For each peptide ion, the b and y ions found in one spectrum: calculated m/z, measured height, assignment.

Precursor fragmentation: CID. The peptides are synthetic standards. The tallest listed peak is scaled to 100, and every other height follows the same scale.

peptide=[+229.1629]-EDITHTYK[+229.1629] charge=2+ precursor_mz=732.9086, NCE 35
* 474.24 -> 100 b2
* 376.28 -> 56 y1
* 991.58 -> 55 y6
* 640.39 -> 46 y3
* 878.49 -> 42 y5
* 688.37 -> 36 b4
* 1089.54 -> 36 b7
* 777.45 -> 35 y4
* 539.34 -> 33 y2
* 587.32 -> 26 b3
* 825.43 -> 20 b5
* 359.21 -> 16 b1
* 1106.60 -> 16 y7
* 926.48 -> 9 b6
* 553.81 -> 4 y7(2+)
* 545.27 -> 2 b7(2+)
* 389.23 -> 1 y4(2+)
* 463.74 -> 1 b6(2+)

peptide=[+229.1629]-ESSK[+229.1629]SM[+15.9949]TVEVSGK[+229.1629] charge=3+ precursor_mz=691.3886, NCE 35
* 520.33 -> 100 y3
* 619.40 -> 100 y4
* 662.86 -> 100 b8(2+)
* 727.38 -> 100 b9(2+)
* 776.92 -> 100 b10(2+)
* 748.44 -> 67 y5
* 433.30 -> 33 y2
* 613.33 -> 33 b7(2+)
* 820.43 -> 33 b11(2+)

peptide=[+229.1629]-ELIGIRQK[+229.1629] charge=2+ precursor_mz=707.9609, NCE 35
* 528.86 -> 100 y7(2+)
* 830.54 -> 39 y5
* 359.21 -> 34 b1
* 472.30 -> 33 b2
* 585.38 -> 29 b3
* 1056.71 -> 23 y7
* 504.33 -> 21 y2
* 376.28 -> 20 y1
* 943.62 -> 20 y6
* 642.40 -> 19 b4
* 911.59 -> 13 b6
* 660.44 -> 12 y3
* 755.49 -> 11 b5
* 1039.65 -> 11 b7
* 520.33 -> 10 b7(2+)
* 456.30 -> 6 b6(2+)
* 773.52 -> 5 y4
* 415.77 -> 3 y5(2+)

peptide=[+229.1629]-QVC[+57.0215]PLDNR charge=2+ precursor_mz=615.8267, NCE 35
* 942.49 -> 100 b6
* 289.16 -> 58 y2
* 358.23 -> 13 b1
* 457.30 -> 10 b2
* 873.42 -> 9 y7
* 774.36 -> 7 y6
* 827.46 -> 7 b5
* 1056.53 -> 4 b7
* 404.19 -> 1 y3

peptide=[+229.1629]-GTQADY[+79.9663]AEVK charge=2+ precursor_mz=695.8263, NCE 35
* 1145.47 -> 100 b8
* 702.36 -> 45 b5
* 587.34 -> 42 b4
* 1244.54 -> 37 b9
* 689.29 -> 34 y5
* 1016.43 -> 33 b7
* 246.18 -> 30 y2
* 516.30 -> 27 b3
* 945.39 -> 25 b6
* 552.73 -> 12 y9(2+)
* 875.35 -> 11 y7
* 287.19 -> 10 b1
* 345.15 -> 10 y5(2+)
* 388.24 -> 9 b2
* 804.32 -> 9 y6
* 446.26 -> 7 y4
* 1104.46 -> 7 y9
* 375.22 -> 6 y3
* 502.21 -> 4 y8(2+)
* 1003.41 -> 4 y8
* 438.18 -> 2 y7(2+)

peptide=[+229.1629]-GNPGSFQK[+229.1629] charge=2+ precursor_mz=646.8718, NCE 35
* 892.51 -> 100 y6
* 398.23 -> 73 y5(2+)
* 401.23 -> 52 b2
* 376.28 -> 33 y1
* 917.47 -> 19 b7
* 504.33 -> 17 y2
* 555.31 -> 15 b4
* 795.46 -> 14 y5
* 789.41 -> 13 b6
* 287.19 -> 12 b1
* 446.76 -> 11 y6(2+)
* 498.29 -> 11 b3
* 738.43 -> 11 y4
* 1006.55 -> 9 y7
* 503.78 -> 6 y7(2+)
* 651.40 -> 4 y3
* 369.72 -> 1 y4(2+)

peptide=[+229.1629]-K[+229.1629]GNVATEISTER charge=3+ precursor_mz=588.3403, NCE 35
* 579.85 -> 100 b7(2+)
* 794.95 -> 49 b11(2+)
* 636.39 -> 47 b8(2+)
* 379.75 -> 44 b3(2+)
* 464.80 -> 43 b5(2+)
* 679.91 -> 35 b9(2+)
* 429.28 -> 34 b4(2+)
* 605.33 -> 33 y5
* 906.45 -> 30 y8
* 835.42 -> 29 y7
* 515.33 -> 26 b6(2+)
* 492.24 -> 12 y4
* 734.37 -> 10 y6
* 175.12 -> 9 y1
* 1005.52 -> 8 y9
* 730.43 -> 6 b10(2+)
* 1176.59 -> 6 y11
* 758.49 -> 5 b3
* 294.22 -> 4 b1(2+)
* 322.73 -> 3 b2(2+)
* 405.21 -> 3 y3
* 928.60 -> 3 b5
* 304.16 -> 2 y2
* 857.56 -> 2 b4
* 1119.56 -> 2 y10
* 1158.69 -> 2 b7
* 203.11 -> 1 y3(2+)
* 1029.65 -> 1 b6

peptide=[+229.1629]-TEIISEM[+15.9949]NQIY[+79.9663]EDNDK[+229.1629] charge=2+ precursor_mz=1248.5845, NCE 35
* 605.35 -> 100 y3
* 686.43 -> 96 b4
* 573.34 -> 64 b3
* 376.28 -> 63 y1
* 1092.44 -> 61 y6
* 460.26 -> 53 b2
* 902.50 -> 52 b6
* 1205.53 -> 49 y7
* 1810.74 -> 42 y12
* 1891.82 -> 36 b13
* 1404.72 -> 35 b10
* 849.42 -> 33 y5
* 720.37 -> 30 y4
* 773.46 -> 29 b5
* 1447.63 -> 27 y9
* 1163.58 -> 24 b8
* 1291.64 -> 24 b9
* 1594.67 -> 22 y10
* 491.30 -> 17 y2
* 1049.54 -> 16 b7
* 1647.75 -> 11 b11
* 1776.80 -> 11 b12
* 1923.82 -> 11 y13
* 1018.96 -> 8 y14(2+)
* 962.42 -> 6 y13(2+)
* 1083.48 -> 5 y15(2+)
* 1723.71 -> 4 y11
* 724.32 -> 2 y9(2+)
* 797.84 -> 2 y10(2+)
* 905.87 -> 2 y12(2+)
* 1333.59 -> 2 y8
* 862.36 -> 1 y11(2+)

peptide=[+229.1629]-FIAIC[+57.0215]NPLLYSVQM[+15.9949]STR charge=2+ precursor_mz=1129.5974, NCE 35
* 948.52 -> 100 b6
* 561.36 -> 98 b3
* 674.44 -> 78 b4
* 1310.68 -> 64 y11
* 490.32 -> 60 b2
* 1271.74 -> 57 b9
* 1584.75 -> 56 y13
* 834.47 -> 55 b5
* 1521.83 -> 45 b11
* 377.24 -> 38 b1
* 1158.65 -> 38 b8
* 987.46 -> 37 y8
* 1434.80 -> 36 b10
* 1100.54 -> 31 y9
* 1424.72 -> 29 y12
* 824.39 -> 26 y7
* 1768.87 -> 26 y15
* 1697.83 -> 17 y14
* 1881.96 -> 14 y16
* 1045.57 -> 12 b7
* 638.29 -> 7 y5
* 737.36 -> 7 y6
* 1748.96 -> 7 b13
* 1213.62 -> 5 y10
* 1620.90 -> 4 b12
* 510.23 -> 3 y4
* 792.88 -> 3 y13(2+)
* 941.48 -> 3 y16(2+)
* 363.20 -> 2 y3
* 712.86 -> 1 y12(2+)
* 884.94 -> 1 y15(2+)

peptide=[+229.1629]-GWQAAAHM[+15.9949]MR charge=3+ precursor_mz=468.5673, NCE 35
* 453.19 -> 100 y3
* 590.25 -> 50 y4
* 601.33 -> 50 b3
* 661.29 -> 50 y5
* 672.37 -> 50 b4
* 295.63 -> 43 y4(2+)
* 615.29 -> 43 b9(2+)
* 287.19 -> 29 b1
* 366.67 -> 29 y6(2+)
* 743.40 -> 29 b5
* 814.44 -> 29 b6
* 175.12 -> 21 y1
* 331.15 -> 21 y5(2+)
* 476.25 -> 21 b7(2+)
* 732.33 -> 21 y6
* 402.19 -> 14 y7(2+)
* 473.27 -> 14 b2
* 803.37 -> 7 y7

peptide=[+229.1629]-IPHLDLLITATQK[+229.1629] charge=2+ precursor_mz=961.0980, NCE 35
* 1578.94 -> 100 y12
* 1116.72 -> 55 y8
* 789.97 -> 53 y12(2+)
* 890.55 -> 51 y6
* 777.47 -> 50 y5
* 805.48 -> 47 b5
* 376.28 -> 46 y1
* 343.25 -> 41 b1
* 918.56 -> 35 b6
* 1231.75 -> 28 y9
* 658.91 -> 25 b10(2+)
* 1003.63 -> 25 y7
* 605.38 -> 22 y3
* 676.42 -> 22 y4
* 1316.81 -> 22 b10
* 1344.83 -> 21 y10
* 690.45 -> 19 b4
* 1031.65 -> 18 b7
* 1144.73 -> 15 b8
* 504.33 -> 13 y2
* 577.37 -> 13 b3
* 1545.92 -> 13 b12
* 616.38 -> 9 y9(2+)
* 741.45 -> 8 y11(2+)
* 773.46 -> 8 b12(2+)
* 516.33 -> 7 b7(2+)
* 672.92 -> 7 y10(2+)
* 1245.78 -> 7 b9
* 445.78 -> 6 y6(2+)
* 558.86 -> 6 y8(2+)
* 709.43 -> 6 b11(2+)
* 572.87 -> 4 b8(2+)
* 1417.86 -> 4 b11
* 502.32 -> 3 y7(2+)
* 1481.89 -> 2 y11
* 623.39 -> 1 b9(2+)

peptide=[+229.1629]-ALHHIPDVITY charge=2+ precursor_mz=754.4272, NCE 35
* 801.49 -> 100 b5
* 663.89 -> 54 b10(2+)
* 613.37 -> 47 b9(2+)
* 707.36 -> 47 y6
* 556.82 -> 26 b8(2+)
* 688.41 -> 21 b4
* 401.25 -> 12 b5(2+)
* 551.35 -> 9 b3
* 507.29 -> 8 b7(2+)
* 301.21 -> 3 b1
* 414.29 -> 3 b2
* 820.45 -> 3 y7
* 957.50 -> 3 y8
* 283.13 -> 2 y2
* 1013.57 -> 2 b7
* 1094.56 -> 2 y9
* 1112.64 -> 2 b8
* 1225.73 -> 2 b9

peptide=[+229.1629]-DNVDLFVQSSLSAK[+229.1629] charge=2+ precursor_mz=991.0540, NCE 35
* 673.34 -> 100 b4
* 1308.77 -> 62 y10
* 933.49 -> 50 b6
* 786.42 -> 36 b5
* 949.55 -> 34 y7
* 1048.62 -> 34 y8
* 821.49 -> 32 y6
* 1032.56 -> 31 b7
* 1195.69 -> 29 y9
* 376.28 -> 24 y1
* 534.34 -> 23 y3
* 1423.80 -> 20 y11
* 1160.61 -> 19 b8
* 734.46 -> 15 y5
* 558.31 -> 13 b3
* 459.24 -> 12 b2
* 447.31 -> 10 y2
* 647.43 -> 9 y4
* 345.20 -> 8 b1
* 1247.65 -> 8 b9
* 1636.91 -> 8 y13
* 1534.80 -> 7 b12
* 1447.76 -> 5 b11
* 1334.68 -> 4 b10
* 1522.87 -> 4 y12
* 654.89 -> 3 y10(2+)
* 1605.83 -> 3 b13
* 818.96 -> 2 y13(2+)

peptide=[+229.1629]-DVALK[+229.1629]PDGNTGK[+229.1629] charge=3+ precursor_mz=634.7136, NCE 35
* 599.37 -> 100 b7(2+)
* 705.41 -> 43 y5
* 493.33 -> 26 b5(2+)
* 917.49 -> 11 y7
* 779.47 -> 6 y11(2+)
* 345.20 -> 4 b1
* 628.39 -> 4 b4
* 729.94 -> 4 y10(2+)
* 515.30 -> 3 b3
* 694.42 -> 3 y9(2+)
* 820.44 -> 3 y6
* 376.28 -> 2 y1
* 433.30 -> 2 y2
* 444.27 -> 2 b2
* 459.25 -> 2 y7(2+)
* 534.34 -> 2 y3
* 627.88 -> 2 b8(2+)
* 648.39 -> 2 y4
* 985.64 -> 2 b5
* 541.85 -> 1 b6(2+)